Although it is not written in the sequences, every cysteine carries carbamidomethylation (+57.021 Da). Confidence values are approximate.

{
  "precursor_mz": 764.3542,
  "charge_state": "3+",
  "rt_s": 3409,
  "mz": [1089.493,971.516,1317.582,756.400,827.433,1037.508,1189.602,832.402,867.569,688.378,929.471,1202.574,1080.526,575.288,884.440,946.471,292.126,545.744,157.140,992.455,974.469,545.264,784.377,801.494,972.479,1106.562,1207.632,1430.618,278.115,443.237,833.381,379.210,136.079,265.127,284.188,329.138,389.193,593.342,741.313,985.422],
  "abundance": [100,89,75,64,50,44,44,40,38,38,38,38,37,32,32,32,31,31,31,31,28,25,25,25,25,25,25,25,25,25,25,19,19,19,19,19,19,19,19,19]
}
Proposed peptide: MSYTLQHLPMPCAWNQWK
Chance of being right: 90%
Not ruled out: none found
Mods: only the fixed ones
Calculated mass: 2290.0486 Da
Intensity explained: 35%
Cleavages seen: 7 of 17
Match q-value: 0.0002
Precursor neutral mass: 2290.041 Da
Stretches of unproven order: S2-Q6, H7-L8, P9-M10, A13-W14, N15-K18
Peak annotations: 379.210 is int. LQH; 443.237 is y3-H2O; 575.288 is y4; 784.377 is y12++; 832.402 is y6; 946.471 is y15-H2O++; 974.469 is b8; 992.455 is y7; 1080.526 is y17++; 1089.493 is y8; 1202.574 is b10; 1317.582 is y10

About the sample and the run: Enzymatic digestion was performed using trypsin.